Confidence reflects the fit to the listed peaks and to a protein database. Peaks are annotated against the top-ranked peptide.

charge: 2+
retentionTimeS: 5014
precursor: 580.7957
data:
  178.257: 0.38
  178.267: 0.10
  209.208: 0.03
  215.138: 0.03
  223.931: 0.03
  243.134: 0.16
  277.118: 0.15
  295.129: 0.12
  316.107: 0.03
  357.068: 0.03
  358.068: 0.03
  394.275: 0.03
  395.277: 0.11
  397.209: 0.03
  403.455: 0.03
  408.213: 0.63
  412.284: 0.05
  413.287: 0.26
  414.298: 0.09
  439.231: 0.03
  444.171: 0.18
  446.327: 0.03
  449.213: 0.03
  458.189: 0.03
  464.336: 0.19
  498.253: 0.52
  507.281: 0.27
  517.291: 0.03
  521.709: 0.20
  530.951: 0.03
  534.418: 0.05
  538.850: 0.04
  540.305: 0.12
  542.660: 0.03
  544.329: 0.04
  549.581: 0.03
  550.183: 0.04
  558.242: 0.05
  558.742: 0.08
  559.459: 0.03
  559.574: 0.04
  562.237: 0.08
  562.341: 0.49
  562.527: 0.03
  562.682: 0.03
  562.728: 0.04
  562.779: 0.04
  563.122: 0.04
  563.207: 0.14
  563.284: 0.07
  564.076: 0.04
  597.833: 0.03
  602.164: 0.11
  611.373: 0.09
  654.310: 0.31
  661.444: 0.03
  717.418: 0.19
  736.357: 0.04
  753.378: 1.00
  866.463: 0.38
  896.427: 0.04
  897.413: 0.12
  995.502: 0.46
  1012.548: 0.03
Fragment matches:
295.129	y2
408.213	y3
507.281	y4
717.418	y6
444.171	b4
654.310	b6
753.378	b7
866.463	b8
995.502	b9
277.118	y2-H2O
736.357	b7-NH3
215.138	LE-CO internal
243.134	LE internal
Interpretation: AEENPIVLEF (prob. 99%)
Molecular formula: C53H81N11O18
Calculated mass: 1159.5761 Da
Error: +0.6 ppm
Explained intensity: 48%
Protein: Kanadaptin (SLC4A1AP, Q9BWU0)
Protein positions: 295-304
Order taken from the database: A1-N4, P5-I6

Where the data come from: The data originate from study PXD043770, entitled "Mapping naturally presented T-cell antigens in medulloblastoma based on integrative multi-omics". Biological source: Homo sapiens. Keep in mind that nobody digested this sample with a protease before measuring it. Recorded with CID fragmentation (instrument: Orbitrap Fusion Lumos).